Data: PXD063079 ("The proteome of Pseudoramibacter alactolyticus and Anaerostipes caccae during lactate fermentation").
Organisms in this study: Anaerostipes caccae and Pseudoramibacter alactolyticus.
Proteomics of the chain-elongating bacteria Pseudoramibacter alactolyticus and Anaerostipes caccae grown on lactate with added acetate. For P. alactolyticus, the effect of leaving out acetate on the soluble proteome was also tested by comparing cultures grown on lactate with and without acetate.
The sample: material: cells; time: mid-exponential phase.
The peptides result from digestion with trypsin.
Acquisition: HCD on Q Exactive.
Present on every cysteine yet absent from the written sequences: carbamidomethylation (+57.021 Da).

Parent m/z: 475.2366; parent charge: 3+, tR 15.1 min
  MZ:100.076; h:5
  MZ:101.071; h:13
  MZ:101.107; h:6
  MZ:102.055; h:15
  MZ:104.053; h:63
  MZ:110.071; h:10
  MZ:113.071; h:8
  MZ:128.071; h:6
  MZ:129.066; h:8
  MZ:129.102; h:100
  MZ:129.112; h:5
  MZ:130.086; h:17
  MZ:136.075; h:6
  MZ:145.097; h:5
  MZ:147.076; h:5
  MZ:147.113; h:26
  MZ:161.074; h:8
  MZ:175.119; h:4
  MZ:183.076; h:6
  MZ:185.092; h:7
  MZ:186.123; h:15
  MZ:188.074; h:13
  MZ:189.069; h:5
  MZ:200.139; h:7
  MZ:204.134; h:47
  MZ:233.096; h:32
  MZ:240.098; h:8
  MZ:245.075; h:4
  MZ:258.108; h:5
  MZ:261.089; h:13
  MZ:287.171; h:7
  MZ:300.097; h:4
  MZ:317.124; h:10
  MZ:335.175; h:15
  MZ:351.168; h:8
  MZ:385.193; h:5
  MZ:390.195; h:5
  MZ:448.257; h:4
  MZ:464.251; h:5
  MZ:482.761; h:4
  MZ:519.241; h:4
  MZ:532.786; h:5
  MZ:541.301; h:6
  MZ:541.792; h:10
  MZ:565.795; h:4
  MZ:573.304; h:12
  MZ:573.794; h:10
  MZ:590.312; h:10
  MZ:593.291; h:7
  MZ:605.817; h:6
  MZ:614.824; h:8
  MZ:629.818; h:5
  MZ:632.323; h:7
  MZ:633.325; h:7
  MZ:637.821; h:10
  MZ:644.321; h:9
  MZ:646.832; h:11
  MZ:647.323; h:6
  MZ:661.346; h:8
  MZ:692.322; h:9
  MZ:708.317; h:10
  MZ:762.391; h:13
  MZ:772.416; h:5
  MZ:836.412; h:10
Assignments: 147.11 = y1 +K, 204.13 = y2 +G, 351.17 = y3 +M[Oxidation], 464.25 = y4 +I, 593.29 = y5 +E, 708.32 = y6 +D, 836.41 = y7 +K, 482.76 = y8^2+ +K, 646.83 = y11^2+ +EQA, 261.09 = b2 +ME, 129.10 = y1-18, 130.09 = y1-17, 186.12 = y2-18, 287.17 = y3-64, 644.32 = y6-64, 772.42 = y7-64, 573.30 = y10-18^2+, 573.79 = y10-17^2+, 614.82 = y11-64^2+, 637.82 = y11-18^2+, 233.10 = a2, 101.07 = immonium Q, 101.11 = immonium K, 102.06 = immonium E, 104.05 = immonium M
ID: MEQAKKDEIM[Oxidation]GK
Confidence in the match: confident, 99%
Lower-ranked matches: n/a
Molecular formula: C58H102N16O21S2 | Monoisotopic mass: 1422.6847 Da | Precursor error: +2.3 ppm | Bonds covered: 10 of 11 | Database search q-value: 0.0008 | Protein: 3-hydroxybutyryl-CoA dehydrogenase (HMP0721_1665, E6MHW0) | Residues: 57-68 | Protein's organism: Pseudoramibacter alactolyticus